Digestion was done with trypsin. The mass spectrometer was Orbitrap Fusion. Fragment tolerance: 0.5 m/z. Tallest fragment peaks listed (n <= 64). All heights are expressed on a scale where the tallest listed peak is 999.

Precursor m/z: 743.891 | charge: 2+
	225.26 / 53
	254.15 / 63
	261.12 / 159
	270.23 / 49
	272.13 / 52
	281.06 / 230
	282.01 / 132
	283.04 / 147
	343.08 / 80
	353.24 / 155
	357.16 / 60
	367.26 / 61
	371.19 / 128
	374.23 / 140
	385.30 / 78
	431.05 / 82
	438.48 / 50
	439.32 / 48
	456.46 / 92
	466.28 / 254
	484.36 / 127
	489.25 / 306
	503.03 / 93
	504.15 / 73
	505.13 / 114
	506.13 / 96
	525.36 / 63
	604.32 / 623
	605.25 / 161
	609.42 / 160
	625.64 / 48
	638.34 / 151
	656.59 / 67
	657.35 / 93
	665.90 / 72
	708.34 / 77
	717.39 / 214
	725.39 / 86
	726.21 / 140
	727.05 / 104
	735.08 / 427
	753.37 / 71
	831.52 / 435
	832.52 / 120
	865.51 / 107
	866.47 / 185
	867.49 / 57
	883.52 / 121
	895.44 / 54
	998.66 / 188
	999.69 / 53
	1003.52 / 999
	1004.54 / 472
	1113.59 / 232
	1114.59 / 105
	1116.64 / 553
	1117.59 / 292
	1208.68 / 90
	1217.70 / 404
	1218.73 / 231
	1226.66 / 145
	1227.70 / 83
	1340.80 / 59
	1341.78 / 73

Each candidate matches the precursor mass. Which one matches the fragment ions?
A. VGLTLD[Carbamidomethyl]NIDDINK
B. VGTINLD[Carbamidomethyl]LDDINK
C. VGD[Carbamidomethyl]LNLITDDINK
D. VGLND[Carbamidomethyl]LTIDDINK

Best fit: A
b and y ions with a match: 20 for A, 13 for B, 12 for C and 15 for D.

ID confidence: 0.90
Fragment annotation: y2 (261.12) | b3 (270.23) | b4-H2O (353.24) | y3-NH3 (357.16) | b4 (371.19) | y3 (374.23) | b5-H2O (466.28) | b5 (484.36) | y4 (489.25) | y5 (604.32) | y5+i (605.25) | y10(2+) (609.42) | b6-H2O (638.34) | b6 (656.59) | y11(2+) (665.90) | y6 (717.39) | precursor-H2O(2+) (735.08) | b7-NH3 (753.37) | y7 (831.52) | y7+i (832.52) | b8-H2O (865.51) | b8-NH3 (866.47) | b8-NH3+i (867.49) | b8 (883.52) | b9 (998.66) | b9+i (999.69) | y8 (1003.52) | y8+i (1004.54) | b10 (1113.59) | b10+i (1114.59) | y9 (1116.64) | y9+i (1117.59) | b11-H2O (1208.68) | y10 (1217.70) | y10+i (1218.73) | b11 (1226.66) | b11+i (1227.70) | b12 (1340.80)